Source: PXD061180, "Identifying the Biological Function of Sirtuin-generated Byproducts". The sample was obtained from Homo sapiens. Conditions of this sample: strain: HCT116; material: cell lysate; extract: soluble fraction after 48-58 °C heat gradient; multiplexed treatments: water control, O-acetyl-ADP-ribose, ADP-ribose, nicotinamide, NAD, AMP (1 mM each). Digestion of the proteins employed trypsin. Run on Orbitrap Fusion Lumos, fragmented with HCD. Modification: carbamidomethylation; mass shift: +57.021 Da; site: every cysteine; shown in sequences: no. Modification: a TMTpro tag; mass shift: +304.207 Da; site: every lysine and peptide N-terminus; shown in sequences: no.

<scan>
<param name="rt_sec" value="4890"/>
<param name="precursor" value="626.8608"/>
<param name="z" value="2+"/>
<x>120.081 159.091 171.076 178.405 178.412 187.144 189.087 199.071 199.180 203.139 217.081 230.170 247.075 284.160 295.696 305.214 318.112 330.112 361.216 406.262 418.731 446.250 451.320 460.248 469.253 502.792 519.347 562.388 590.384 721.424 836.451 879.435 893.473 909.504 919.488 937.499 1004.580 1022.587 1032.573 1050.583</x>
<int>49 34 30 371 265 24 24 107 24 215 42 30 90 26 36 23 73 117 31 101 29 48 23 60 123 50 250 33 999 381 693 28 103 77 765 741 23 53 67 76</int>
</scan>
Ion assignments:
y2+ 203.139
b1+ 406.262
b2+ 519.347
b3+ 590.384
b4+ 721.424
b5+ 836.451
b6+ 937.499
b7+ 1050.583
b6-H2O+ 919.488
b7-H2O+ 1032.573
a3+ 562.388
a6+ 909.504
a7+ 1022.587
internal DT-CO 189.087
internal DT-H2O 199.071
internal DT 217.081
internal MD 247.075
internal AMD 318.112
cleaved tag 305.214
Assignment: TLAMDTILA
Reliability: 0.99
Next best: n/a
Elemental formula: C49[13C]7H98N10[15N]2O17S; Precursor mass error: +0.1 ppm; Intensity explained: 76%; Cleavages seen: 7 of 8; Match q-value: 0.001; Residues the ladder does not order: L8-A9